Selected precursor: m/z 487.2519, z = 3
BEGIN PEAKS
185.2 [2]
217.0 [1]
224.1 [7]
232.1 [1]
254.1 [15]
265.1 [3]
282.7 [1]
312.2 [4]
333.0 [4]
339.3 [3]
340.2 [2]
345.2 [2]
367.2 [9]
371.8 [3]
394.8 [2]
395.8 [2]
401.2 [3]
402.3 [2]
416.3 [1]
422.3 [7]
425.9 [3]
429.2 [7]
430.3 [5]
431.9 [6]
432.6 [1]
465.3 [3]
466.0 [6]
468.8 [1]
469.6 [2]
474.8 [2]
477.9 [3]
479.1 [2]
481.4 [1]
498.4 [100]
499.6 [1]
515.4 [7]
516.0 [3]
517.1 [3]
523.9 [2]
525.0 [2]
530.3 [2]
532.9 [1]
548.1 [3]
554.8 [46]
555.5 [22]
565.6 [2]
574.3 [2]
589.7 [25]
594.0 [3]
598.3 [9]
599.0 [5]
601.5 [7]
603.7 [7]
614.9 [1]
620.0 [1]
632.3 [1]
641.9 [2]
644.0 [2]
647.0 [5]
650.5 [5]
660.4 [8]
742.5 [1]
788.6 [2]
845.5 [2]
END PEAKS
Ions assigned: y3 +TGR at 333.0 | y6 +AAV at 574.3 | y8^2 +PA at 371.8 | y10^2 +PR at 498.4 | y11^2 +L at 554.8 | y12^2 +S at 598.3 | y13^2 +P at 647.0 | b3-H3PO4 at 254.1 | b4-H3PO4 at 367.2 | b8-H3PO4^2 at 394.8 | b11-H3PO4^2 at 515.4 | b11-H2O^2 or b11-NH3^2 at 555.5 | y12-H2O^2 or y12-NH3^2 at 589.7
Best match: S(+79.97)PSLPRPAAAVTGR [98%]
Mods: phosphorylation on S1; Calculated mass: 1458.7344 Da; Precursor mass error: -0.4 ppm; Matched intensity: 62%; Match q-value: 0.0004; Neutral mass: 1458.734 Da; Residues whose order the peaks leave open: P5-R6, P7-A8, A9-V11, T12-R14

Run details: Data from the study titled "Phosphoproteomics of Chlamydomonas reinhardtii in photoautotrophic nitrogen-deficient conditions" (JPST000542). Conditions of this sample: organism: Chlamydomonas reinhardtii; material: cells; medium: photoautotrophic, nitrogen-deficient, air with 5% CO2. Cleaved with trypsin. Data acquired on LTQ Orbitrap. MS2 resolution: low (0.5 m/z tolerance).